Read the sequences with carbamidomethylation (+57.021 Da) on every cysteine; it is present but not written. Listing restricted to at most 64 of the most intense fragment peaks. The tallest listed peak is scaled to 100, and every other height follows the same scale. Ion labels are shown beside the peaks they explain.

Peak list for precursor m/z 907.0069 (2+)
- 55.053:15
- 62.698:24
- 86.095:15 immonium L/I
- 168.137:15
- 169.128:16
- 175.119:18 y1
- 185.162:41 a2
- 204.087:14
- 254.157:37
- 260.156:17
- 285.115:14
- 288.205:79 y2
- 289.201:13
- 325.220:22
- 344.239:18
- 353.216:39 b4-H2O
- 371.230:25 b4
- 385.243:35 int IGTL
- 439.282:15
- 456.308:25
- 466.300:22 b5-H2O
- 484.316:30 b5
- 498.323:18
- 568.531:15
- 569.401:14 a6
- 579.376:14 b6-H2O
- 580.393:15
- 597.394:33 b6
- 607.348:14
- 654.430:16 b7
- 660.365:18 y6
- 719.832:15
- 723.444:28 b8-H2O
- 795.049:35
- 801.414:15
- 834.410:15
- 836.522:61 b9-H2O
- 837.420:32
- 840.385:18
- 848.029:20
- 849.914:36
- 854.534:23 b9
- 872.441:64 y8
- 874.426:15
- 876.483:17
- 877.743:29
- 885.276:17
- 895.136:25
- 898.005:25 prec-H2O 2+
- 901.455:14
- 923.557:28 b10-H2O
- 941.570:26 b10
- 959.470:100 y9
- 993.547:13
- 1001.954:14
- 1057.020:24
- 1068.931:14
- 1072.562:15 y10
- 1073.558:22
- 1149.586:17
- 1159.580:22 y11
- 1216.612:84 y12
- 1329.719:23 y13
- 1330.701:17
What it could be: {"VIGTLLGSISPDGTVDIR": 0.99}
Mods: none
Calculated mass: 1811.9993 Da
Mass error: -0.0 ppm
Matched intensity: 55%
Backbone bonds with an ion: 10 of 17
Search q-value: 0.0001
Protein: Eukaryotic translation initiation factor 3 subunit F (L484_026379, W9RL72)
Position in protein: 41-58
Order not shown by the fragments: V1-T4, P11-D12, G13-D16

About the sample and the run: This one is from Morus alba. Conditions of this sample: material: suspension culture cells; extract: total protein, phenol extraction, tryptic digest. Cleaved with trypsin. Measured on 6550 iFunnel Q-TOF LC/MS (CID).